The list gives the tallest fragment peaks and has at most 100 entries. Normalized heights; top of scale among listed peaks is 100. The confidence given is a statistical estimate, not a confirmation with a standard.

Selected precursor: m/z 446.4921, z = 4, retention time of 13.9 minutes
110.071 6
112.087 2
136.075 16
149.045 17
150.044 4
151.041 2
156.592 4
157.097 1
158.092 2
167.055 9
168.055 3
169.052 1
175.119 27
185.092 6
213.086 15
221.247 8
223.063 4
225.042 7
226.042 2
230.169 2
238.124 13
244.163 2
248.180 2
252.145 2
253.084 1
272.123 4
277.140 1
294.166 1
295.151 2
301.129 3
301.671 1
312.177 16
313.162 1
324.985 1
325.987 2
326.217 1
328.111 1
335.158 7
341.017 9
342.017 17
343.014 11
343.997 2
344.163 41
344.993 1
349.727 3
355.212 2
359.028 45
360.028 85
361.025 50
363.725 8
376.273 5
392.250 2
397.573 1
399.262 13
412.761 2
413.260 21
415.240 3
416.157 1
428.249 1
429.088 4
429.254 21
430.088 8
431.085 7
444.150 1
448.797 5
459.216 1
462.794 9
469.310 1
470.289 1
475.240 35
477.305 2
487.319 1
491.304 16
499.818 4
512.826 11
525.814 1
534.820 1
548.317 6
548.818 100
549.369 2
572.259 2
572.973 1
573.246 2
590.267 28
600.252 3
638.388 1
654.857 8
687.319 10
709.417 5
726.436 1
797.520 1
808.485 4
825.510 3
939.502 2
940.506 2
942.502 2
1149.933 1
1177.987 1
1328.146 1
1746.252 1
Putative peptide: (tmt)-TRPAAVVGDPDYHR
Confidence: firm
Modifications: a TMT 6/10/11-plex tag on the N-terminus | Formula: C75[13C]4H124N23[15N]O23 | Calculated mass: 1781.9376 Da | Intensity explained: 51% | Bond coverage: 10 of 13 | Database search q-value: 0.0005 | Precursor neutral mass: 1781.939 Da
Peak assignments: 175.119 [y1], 312.177 [y2], 156.592 [y2^2], 475.240 [y3], 238.124 [y3^2], 590.267 [y4], 687.319 [y5], 344.163 [y5^2], 487.319 [b2], 244.163 [b2^2], 363.725 [b5^2], 825.510 [b6], 413.260 [b6^2], 462.794 [b7^2], 491.304 [b8^2], 548.818 [b9^2], 654.857 [b11^2], 158.092 [y1-NH3], 294.166 [y2-H2O], 295.151 [y2-NH3], 572.259 [y4-H2O], 573.246 [y4-NH3], 335.158 [y5-H2O^2], 469.310 [b2-H2O], 470.289 [b2-NH3], 709.417 [b5-NH3], 355.212 [b5-NH3^2], 808.485 [b6-NH3], 797.520 [a6], 157.097 [VG internal], 185.092 [DP-CO internal], 213.086 [DP internal], 272.123 [VGD internal], 301.129 [YH internal], 328.111 [DPD internal], 416.157 [DYH internal], 110.071 [immonium H], 112.087 [immonium R-NH3], 136.075 [immonium Y], 230.169 [tag ion]

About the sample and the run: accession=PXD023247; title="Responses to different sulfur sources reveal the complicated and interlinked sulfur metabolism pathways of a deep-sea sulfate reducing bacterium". Sample origin: Oceanidesulfovibrio marinus. The sample: run type: fraction series; strain: CS1; material: cells. Proteins were cut into peptides with trypsin. The peptide ions were fragmented by HCD; the mass spectrometer was Q Exactive Plus.